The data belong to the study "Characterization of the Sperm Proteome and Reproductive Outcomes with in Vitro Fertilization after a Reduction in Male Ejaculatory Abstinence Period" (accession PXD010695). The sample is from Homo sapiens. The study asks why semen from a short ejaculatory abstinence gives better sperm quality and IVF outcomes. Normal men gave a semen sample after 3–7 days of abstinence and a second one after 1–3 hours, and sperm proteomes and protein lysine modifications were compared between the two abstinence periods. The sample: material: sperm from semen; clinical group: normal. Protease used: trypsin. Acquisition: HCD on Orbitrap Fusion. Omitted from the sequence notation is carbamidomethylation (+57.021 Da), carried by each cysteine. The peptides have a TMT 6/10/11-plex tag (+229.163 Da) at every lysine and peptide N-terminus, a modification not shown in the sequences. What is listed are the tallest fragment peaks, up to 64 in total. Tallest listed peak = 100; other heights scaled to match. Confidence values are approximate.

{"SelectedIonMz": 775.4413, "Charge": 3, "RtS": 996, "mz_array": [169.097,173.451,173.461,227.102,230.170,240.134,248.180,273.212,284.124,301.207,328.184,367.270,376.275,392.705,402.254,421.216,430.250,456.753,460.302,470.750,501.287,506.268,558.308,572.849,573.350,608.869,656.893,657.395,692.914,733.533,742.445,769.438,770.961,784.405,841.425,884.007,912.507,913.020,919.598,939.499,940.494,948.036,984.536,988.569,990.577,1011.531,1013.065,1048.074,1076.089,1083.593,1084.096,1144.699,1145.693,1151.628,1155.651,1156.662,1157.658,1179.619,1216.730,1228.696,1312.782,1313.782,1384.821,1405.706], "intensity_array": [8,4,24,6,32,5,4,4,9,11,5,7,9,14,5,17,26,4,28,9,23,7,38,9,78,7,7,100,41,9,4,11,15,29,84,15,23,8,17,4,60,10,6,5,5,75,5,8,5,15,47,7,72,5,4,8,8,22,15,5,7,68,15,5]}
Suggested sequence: AEAGPEGVAPAPEGEKK [very strong]
Molecular formula: C94[13C]12H173N22[15N]3O32
Monoisotopic mass: 2323.2992 Da
Precursor error: +1.2 ppm
Intensity explained: 78%
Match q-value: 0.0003
Neutral mass: 2323.302 Da
Residues the ladder does not order: P5-E6, P12-E13, G14-E15
Fragment ions:
169.10,internal AP
227.10,internal PE
230.17,cleaved tag
240.13,internal APA
273.21,a1
284.12,internal GPE
301.21,b1
367.27,y2^2+
376.28,y1
402.25,a2
430.25,b2
460.30,y4^2+
501.29,b3
558.31,b4
573.35,y6^2+
608.87,y7^2+
657.40,y8^2+
692.91,y9^2+
733.53,y2
742.45,y10^2+
769.44,precursor-18^3+
770.96,y11^2+
784.41,b6
841.43,b7
884.01,y13^2+
919.60,y4
940.49,b8
948.04,y15^2+
1011.53,b9
1145.69,y6
1151.63,a11
1179.62,b11
1216.73,y7
1313.78,y8
1384.82,y9
1405.71,b13